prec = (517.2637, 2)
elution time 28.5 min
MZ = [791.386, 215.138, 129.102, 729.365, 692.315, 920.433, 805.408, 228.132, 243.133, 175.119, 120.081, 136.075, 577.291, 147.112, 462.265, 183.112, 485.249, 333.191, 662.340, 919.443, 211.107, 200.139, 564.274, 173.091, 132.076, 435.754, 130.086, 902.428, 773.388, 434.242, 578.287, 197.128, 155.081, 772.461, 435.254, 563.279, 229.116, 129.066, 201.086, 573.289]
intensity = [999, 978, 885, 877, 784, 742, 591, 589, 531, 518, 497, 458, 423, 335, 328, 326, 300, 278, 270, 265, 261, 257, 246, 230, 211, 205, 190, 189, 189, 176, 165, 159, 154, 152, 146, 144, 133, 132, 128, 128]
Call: LEEVETWK 0.99
Modified residues: none
Elemental formula: C47H72N10O16
Error: +0.1 ppm
Explained intensity: 39%
Backbone bonds with an ion: 6 of 7
Order not fixed by the main ion series: E3-V4
Ion assignments: 129.102 y1-H2O, 130.086 y1-NH3, 147.112 y1, 215.138 a2, 243.133 b2, 333.191 y2, 434.242 y3, 563.279 y4, 773.388 y6-H2O, 791.386 y6, 902.428 y7-H2O, 920.433 y7

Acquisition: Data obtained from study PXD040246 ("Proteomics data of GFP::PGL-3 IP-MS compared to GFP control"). The sample analysed here came from Caenorhabditis elegans. Recorded for this sample: material: embryos; treatment: heat stress (26 °C); extract: GFP-Trap immunoprecipitation. For digestion, trypsin was used. The mass spectrometer used was Orbitrap Exploris 480, with HCD as the fragmentation method.